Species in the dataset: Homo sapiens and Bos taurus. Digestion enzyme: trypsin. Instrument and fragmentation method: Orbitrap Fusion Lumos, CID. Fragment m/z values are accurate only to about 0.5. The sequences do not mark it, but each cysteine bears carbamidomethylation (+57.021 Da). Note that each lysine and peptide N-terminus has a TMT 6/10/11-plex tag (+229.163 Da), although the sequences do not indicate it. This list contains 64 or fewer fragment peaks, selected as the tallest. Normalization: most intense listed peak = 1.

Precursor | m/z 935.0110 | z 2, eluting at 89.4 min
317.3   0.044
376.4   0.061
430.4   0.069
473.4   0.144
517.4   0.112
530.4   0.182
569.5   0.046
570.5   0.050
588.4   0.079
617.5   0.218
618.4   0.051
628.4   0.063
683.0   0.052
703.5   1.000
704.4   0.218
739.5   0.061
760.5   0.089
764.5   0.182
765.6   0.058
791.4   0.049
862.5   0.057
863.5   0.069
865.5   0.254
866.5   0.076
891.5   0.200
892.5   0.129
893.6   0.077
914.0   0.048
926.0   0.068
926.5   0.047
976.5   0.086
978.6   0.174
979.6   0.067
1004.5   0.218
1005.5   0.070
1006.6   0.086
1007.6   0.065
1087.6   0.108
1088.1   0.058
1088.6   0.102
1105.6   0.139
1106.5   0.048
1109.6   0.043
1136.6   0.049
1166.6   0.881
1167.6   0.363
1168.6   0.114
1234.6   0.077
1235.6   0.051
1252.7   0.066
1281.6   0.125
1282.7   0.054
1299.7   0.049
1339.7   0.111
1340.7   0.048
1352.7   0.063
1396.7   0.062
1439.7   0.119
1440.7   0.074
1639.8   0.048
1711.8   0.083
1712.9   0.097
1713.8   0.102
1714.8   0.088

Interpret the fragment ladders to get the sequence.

At charge 2+, a precursor m/z of 935.0110 gives a neutral mass of 1868.007 Da.

y ladder, read from the C-terminal end, beginning with water plus a proton (19.018):
y1 376.4: +357.4 = K(+229.16)
y2 473.4: +97.0 = P
y3 530.4: +57.0 = G
y4 617.5: +87.1 = S
y5 764.5: +147.0 = F
y6 865.5: +101.0 = T
y7 978.6: +113.1 = L/I
y8 1109.6: +131.0 = M
y9 1166.6: +57.0 = G
y10 1281.6: +115.0 = D
y11 1352.7: +71.1 = A
y12 1439.7: +87.0 = S
From the last y ion up to MH+: 429.3 = a gap consistent with A + E, or L/I + S, or T + V, after taking off the terminal +229.16

b ladder from the N-terminus, baseline proton = 1.007:
b1 317.3: +316.3 = S with the terminal +229.16
b2 430.4: +113.1 = L/I
b3 517.4: +87.0 = S
b4 588.4: +71.0 = A
b5 703.5: +115.1 = D
b6 760.5: +57.0 = G
b7 891.5: +131.0 = M
b8 1004.5: +113.0 = L/I
b9 1105.6: +101.1 = T
b10 1252.7: +147.1 = F
b11 1339.7: +87.0 = S
b12 1396.7: +57.0 = G
Remainder from the last b ion to MH+ minus water: 454.3 = a gap consistent with K(+229.16) + P

The matched peptide reads SLSADGMLTFSGPK and has a calculated mass of 1868.012 Da. The ladders do not distinguish L from I.

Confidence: very strong
Assignments:
| m/z | ion |
|---|---|
| 376.4 | y1 |
| 473.4 | y2 |
| 530.4 | y3 |
| 617.5 | y4 |
| 764.5 | y5 |
| 865.5 | y6 |
| 978.6 | y7 |
| 1109.6 | y8 |
| 1166.6 | y9 |
| 1281.6 | y10 |
| 1352.7 | y11 |
| 1439.7 | y12 |
| 317.3 | b1 |
| 430.4 | b2 |
| 517.4 | b3 |
| 588.4 | b4 |
| 703.5 | b5 |
| 760.5 | b6 |
| 891.5 | b7 |
| 1004.5 | b8 |
| 1105.6 | b9 |
| 1252.7 | b10 |
| 1339.7 | b11 |
| 1396.7 | b12 |
| 570.5 | b4-H2O |
| 1087.6 | b9-H2O |
| 1234.6 | b10-H2O |
| 863.5 | a7 |
| 976.5 | a8 |
| 926.0 | prec-H2O²⁺ |
| 618.4 | y4 isotope |
| 704.4 | b5 isotope |
| 765.6 | y5 isotope |
| 866.5 | y6 isotope |
| 892.5 | b7 isotope |
| 979.6 | y7 isotope |
| 1005.5 | b8 isotope |
| 1106.5 | b9 isotope |
| 1167.6 | y9 isotope |
| 1235.6 | b10-H2O isotope |
| 1282.7 | y10 isotope |
| 1340.7 | b11 isotope |
| 1440.7 | y12 isotope |